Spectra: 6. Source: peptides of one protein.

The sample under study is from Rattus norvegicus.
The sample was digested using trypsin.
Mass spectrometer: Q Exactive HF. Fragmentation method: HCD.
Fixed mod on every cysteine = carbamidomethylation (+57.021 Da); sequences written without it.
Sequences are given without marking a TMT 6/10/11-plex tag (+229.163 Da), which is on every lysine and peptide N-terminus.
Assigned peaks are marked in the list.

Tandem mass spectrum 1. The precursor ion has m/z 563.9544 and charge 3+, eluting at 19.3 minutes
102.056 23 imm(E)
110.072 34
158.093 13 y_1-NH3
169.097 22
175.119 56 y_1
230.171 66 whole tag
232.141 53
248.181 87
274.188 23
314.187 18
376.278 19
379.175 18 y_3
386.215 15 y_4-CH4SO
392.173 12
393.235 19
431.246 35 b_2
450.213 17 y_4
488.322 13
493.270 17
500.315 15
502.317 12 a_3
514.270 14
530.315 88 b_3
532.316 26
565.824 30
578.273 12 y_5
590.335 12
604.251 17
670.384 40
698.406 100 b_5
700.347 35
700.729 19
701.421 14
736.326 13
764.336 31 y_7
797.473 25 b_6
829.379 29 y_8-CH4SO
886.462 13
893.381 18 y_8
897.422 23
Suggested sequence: NSVPAVEGEQAGM(ox)R (almost certain, 99%)

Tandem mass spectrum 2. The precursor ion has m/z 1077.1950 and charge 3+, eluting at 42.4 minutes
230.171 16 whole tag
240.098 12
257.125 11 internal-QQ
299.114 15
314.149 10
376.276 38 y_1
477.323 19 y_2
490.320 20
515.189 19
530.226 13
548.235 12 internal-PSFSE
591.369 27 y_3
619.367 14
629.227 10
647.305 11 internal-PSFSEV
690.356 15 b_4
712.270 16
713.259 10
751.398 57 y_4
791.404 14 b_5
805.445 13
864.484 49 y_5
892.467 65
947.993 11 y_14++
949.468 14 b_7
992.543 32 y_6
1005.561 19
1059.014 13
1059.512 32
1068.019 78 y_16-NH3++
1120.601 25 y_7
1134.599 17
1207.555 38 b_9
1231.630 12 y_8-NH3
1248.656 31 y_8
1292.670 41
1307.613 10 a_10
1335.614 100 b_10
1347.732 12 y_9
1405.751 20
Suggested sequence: TETETTGEEQPSFSEVQQQLCNTK (almost certain, 99%)

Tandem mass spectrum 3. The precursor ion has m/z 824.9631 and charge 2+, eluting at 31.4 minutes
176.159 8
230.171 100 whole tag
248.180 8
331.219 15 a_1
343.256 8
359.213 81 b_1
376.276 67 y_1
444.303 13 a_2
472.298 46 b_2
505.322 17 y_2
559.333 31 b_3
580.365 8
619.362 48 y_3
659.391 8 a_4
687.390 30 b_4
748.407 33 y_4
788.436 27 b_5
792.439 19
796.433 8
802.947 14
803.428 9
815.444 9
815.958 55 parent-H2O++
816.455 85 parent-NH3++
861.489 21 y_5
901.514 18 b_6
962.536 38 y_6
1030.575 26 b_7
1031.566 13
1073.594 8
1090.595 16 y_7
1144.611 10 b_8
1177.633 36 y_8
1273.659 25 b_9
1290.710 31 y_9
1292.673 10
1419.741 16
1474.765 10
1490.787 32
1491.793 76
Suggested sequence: ELSQTLENEK (almost certain, 99%)

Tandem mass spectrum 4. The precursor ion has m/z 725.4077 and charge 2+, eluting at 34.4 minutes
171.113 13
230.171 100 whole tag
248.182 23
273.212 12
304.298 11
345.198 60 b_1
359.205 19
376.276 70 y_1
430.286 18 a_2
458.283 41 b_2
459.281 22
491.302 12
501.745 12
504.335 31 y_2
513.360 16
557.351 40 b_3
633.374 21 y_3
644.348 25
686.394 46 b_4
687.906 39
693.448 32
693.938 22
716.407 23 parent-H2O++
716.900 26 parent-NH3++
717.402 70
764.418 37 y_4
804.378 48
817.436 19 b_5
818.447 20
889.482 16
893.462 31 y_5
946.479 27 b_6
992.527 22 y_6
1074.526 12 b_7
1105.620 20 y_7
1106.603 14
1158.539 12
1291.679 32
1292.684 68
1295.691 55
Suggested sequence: DLVEMEQK (almost certain, 99%)

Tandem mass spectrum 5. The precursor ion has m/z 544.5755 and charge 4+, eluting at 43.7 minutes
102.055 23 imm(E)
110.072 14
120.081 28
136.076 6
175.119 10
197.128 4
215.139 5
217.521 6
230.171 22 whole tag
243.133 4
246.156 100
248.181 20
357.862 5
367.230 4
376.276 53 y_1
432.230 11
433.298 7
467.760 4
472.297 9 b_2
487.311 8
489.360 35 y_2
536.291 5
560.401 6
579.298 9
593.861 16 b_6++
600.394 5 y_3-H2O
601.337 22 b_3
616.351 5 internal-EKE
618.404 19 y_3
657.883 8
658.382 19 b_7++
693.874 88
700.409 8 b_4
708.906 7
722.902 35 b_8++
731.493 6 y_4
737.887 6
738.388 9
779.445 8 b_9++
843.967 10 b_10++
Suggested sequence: EIEVEKEELELK (almost certain, 99%)

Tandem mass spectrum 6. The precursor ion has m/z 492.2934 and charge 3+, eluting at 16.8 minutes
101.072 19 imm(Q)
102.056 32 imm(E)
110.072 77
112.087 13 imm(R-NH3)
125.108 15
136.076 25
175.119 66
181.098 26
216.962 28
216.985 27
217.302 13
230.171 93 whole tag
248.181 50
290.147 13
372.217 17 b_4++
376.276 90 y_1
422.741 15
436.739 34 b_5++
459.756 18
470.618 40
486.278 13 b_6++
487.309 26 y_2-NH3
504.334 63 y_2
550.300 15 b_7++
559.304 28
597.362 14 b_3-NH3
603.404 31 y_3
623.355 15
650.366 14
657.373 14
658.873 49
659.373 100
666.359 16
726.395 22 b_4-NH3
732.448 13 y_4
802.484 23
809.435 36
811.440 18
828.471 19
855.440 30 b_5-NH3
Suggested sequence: VREEEVQK (almost certain, 99%)

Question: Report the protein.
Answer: Golgin B1 (Golgb1, G3V6A8).